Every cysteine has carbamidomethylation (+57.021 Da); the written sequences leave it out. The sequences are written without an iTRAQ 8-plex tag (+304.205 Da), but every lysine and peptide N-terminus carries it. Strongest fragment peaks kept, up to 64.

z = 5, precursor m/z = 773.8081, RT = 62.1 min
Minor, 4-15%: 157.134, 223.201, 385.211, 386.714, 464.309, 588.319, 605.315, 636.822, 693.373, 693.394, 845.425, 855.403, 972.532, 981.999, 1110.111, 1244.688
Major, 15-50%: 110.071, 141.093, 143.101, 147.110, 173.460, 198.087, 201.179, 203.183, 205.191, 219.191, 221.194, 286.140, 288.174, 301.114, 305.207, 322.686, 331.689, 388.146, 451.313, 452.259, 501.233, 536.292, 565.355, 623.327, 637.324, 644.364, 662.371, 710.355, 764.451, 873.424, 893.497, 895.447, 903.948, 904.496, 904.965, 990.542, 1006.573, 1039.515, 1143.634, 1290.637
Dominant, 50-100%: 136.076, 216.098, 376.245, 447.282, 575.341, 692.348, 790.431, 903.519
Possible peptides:
1. AAQSQLSQGDLVVAIDGVNTDTMTHLEAQNK picked at isotope +2, 0.99
Mods: only the fixed ones | Calculated mass: 3861.9992 Da | Intensity explained: 54% | Bonds covered: 18 of 30 | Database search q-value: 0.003 | Measured neutral mass: 3864.004 Da (M+2 peak) | Residues the ladder does not order: Q8-D10, L11-I15, G17-V18, N19-M23, A28-Q29
Fragment matches: 110.07 -> H immonium; 198.09 -> internal QS-H2O; 216.10 -> internal QS; 286.14 -> internal GDL; 301.11 -> internal QGD; 376.25 -> b1; 388.15 -> internal SQGD; 447.28 -> b2; 451.31 -> y1; 565.36 -> y2; 575.34 -> b3; 644.36 -> b4-H2O; 662.37 -> b4; 764.45 -> y4; 790.43 -> b5; 893.50 -> y5; 895.45 -> y13-NH3²⁺; 903.52 -> b6; 903.95 -> y13²⁺; 972.53 -> b7-H2O; 982.00 -> y15²⁺; 990.54 -> b7; 1006.57 -> y6; 1039.52 -> y16²⁺; 1143.63 -> y7; 1244.69 -> y8; 1290.64 -> b10

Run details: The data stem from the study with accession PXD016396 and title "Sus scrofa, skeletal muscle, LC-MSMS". The sample was taken from Sus scrofa domesticus. Sample conditions: run type: fraction series; strain: Duroc x Landrace x Large White crossbred; material: longissimus dorsi skeletal muscle; multiplexed diets: control (1.31% lysine), lysine deficiency (0.83% lysine), lysine rescue, pooled reference; fraction: 14. Peptides were generated by digestion with trypsin. Measured on Orbitrap Fusion (HCD).